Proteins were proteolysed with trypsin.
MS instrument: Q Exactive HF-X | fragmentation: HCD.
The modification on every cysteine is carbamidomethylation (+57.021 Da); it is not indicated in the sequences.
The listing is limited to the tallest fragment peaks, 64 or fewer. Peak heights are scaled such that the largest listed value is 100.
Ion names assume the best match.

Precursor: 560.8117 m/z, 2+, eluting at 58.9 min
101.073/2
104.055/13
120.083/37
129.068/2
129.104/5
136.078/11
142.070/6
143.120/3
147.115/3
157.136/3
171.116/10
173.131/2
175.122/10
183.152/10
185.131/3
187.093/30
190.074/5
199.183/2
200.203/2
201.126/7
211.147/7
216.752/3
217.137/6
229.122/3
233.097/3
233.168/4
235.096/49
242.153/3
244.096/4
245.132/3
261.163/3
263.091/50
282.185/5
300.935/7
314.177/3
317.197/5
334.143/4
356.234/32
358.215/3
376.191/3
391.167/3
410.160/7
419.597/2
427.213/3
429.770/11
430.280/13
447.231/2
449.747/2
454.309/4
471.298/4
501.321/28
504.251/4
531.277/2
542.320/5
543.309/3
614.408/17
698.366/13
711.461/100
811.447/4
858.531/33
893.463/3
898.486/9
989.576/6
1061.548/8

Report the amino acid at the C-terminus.
Arginine, R.

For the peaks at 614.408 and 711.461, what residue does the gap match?
The interval measures 97.053 and matches proline (P), residue mass 97.053.

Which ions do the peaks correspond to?
m/z 175.122: y(1) +R
m/z 317.197: y(3) +AA
m/z 430.280: y(4) +I
m/z 501.321: y(5) +A
m/z 614.408: y(6) +L
m/z 711.461: y(7) +P
m/z 356.234: y(7)^2+
m/z 858.531: y(8) +F
m/z 429.770: y(8)^2+
m/z 989.576: y(9) +M
m/z 263.091: b(2) +MM
m/z 410.160: b(3) +F
m/z 235.096: a(2)
m/z 157.136: internal LA-CO
m/z 183.152: internal PL-CO
m/z 185.131: internal LA
m/z 211.147: internal PL
m/z 217.137: internal FP-CO
m/z 245.132: internal FP
m/z 282.185: internal PLA
m/z 358.215: internal FPL
m/z 104.055: Imm-M
m/z 120.083: Imm-F

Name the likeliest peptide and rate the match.
* MMFPLAIAAR (very strong)

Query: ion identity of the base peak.
The peak at m/z 711.461 is the ion y(7), which here means the last 7 residues (PLAIAAR), charge 1+.